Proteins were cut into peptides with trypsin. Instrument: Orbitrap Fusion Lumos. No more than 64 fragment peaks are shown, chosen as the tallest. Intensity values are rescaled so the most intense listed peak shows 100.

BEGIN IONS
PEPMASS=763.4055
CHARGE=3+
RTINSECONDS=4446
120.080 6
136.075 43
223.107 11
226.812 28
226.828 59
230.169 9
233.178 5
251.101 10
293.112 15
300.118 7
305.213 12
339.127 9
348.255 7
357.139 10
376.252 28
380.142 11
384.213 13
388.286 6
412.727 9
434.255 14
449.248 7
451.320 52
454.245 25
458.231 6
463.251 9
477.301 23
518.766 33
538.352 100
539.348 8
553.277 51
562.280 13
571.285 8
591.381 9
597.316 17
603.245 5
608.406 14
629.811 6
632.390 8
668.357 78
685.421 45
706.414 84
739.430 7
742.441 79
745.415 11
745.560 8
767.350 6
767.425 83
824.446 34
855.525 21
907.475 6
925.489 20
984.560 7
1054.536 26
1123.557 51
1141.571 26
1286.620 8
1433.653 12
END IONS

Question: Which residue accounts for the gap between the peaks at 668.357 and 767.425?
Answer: The spacing of 99.068 matches valine (V), whose residue mass is 99.068.

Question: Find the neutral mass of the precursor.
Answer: That works out to 2287.195 Da: (m/z − 1.00728) × 3.

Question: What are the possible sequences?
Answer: (tmtpro)-EYAVGTESYELGFSK(tmtpro), probability 99%

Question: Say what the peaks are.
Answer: y1+ = 451.320 | y2+ = 538.352 | y3+ = 685.421 | y4+ = 742.441 | y5+ = 855.525 | y6+ = 984.560 | b1+ = 434.255 | b2+ = 597.316 | b3+ = 668.357 | b4+ = 767.425 | b5+ = 824.446 | b6+ = 925.489 | b7+ = 1054.536 | b8+ = 1141.571 | b6-H2O+ = 907.475 | b8-H2O+ = 1123.557 | b9-H2O+ = 1286.620 | a4+ = 739.430 | internal SY-CO = 223.107 | internal SY = 251.101 | internal YE = 293.112 | internal ESY = 380.142 | Imm-F = 120.080 | Imm-Y = 136.075 | tag ion = 305.213

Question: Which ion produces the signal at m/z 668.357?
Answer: The peak at m/z 668.357 belongs to b3+, i.e. the first 3 residues (EYA), charge 1+.

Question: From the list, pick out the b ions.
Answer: b1, b2, b3, b4, b5, b6, b7 and b8.

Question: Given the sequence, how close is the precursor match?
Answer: That is an error of +3.4 ppm, since the calculated m/z is 763.4029.